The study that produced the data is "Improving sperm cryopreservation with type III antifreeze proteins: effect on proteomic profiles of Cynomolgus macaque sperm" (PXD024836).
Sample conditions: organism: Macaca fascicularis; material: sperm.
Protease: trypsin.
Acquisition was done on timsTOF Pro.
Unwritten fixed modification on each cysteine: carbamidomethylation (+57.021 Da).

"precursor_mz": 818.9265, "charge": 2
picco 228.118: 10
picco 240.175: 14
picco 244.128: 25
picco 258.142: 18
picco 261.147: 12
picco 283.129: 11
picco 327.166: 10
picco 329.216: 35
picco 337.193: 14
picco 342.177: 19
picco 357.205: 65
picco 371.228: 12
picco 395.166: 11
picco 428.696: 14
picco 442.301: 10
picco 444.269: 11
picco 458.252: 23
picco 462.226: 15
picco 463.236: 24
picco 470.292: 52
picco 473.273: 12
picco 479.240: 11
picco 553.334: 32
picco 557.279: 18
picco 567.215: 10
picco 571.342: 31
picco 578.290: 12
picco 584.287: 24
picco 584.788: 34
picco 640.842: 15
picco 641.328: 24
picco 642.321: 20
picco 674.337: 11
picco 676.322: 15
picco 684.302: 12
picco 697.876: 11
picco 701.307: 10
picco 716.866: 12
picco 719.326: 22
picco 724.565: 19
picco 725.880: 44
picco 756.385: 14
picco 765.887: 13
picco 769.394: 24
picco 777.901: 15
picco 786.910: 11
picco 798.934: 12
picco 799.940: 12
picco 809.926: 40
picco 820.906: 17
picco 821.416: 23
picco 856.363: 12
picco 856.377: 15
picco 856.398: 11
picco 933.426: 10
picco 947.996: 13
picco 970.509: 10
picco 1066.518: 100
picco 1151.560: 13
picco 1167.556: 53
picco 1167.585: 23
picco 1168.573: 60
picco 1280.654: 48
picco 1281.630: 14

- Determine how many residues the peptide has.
  Number of residues: 14.

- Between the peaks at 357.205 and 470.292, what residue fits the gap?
  The gap is 113.087, which matches leucine or isoleucine (L/I), residue mass 113.084.

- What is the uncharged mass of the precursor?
  Subtract 1.00728 from the m/z and multiply the result by 2: 1635.838 Da.

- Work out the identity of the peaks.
  - y3+, 462.226
- y5+, 719.326
- y6+, 856.398
- y8+, 1066.518
- y9+, 1167.585
- y9++, 584.287
- y10+, 1280.654
- y10++, 640.842
- y12++, 725.880
- y13++, 769.394
- b3+, 244.128
- b4+, 357.205
- b5+, 470.292
- b6+, 571.342
- y2-H2O+, 258.142
- y5-H2O+, 701.307
- y12-H2O++, 716.866
- b6-H2O+, 553.334
- a4+, 329.216
- a5+, 442.301
- precursor-H2O++, 809.926
- int. SGII, 371.228
- int. HEQ, 395.166
- y9++ iso1, 584.788

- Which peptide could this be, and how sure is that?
  VSGIITPIHEQWEK
Conf.: confident, 99%

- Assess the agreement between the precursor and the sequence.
  The calculated m/z is 818.9383, so the error is -14.4 ppm.